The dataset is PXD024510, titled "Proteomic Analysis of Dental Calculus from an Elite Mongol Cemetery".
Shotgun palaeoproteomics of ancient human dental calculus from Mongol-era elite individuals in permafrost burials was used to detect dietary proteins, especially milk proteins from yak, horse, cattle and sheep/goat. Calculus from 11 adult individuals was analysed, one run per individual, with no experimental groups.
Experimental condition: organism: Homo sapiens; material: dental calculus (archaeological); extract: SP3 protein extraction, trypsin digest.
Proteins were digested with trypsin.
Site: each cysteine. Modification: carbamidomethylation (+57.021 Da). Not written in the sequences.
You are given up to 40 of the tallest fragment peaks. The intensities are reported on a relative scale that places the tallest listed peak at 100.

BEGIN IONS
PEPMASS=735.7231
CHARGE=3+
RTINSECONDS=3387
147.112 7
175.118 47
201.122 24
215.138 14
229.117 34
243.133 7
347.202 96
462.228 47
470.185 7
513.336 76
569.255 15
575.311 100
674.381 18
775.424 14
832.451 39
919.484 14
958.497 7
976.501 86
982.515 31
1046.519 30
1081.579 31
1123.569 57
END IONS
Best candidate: KITGLPEN[Deamidated]QVFGSGTVLDTAR selected as M+1 - moderate, 70%; or KITGLPENQ[Deamidated]VFGSGTVLDTAR selected as M+1 - very low, 20%
Matched peaks for the first candidate:
y5: 575.311
y3: 347.202
y10: 976.501
b5: 513.336
y11: 1123.569
y1: 175.118
y4: 462.228
y8: 832.451
internal-LD: 229.117
b10: 1081.579
b9: 982.515
internal-TV: 201.122
y6: 674.381
internal-PEN[Deamidated]QV: 569.255
y7: 775.424
y9: 919.484
internal-IT: 215.138
y10-H2O: 958.497
internal-PEN[Deamidated]Q: 470.185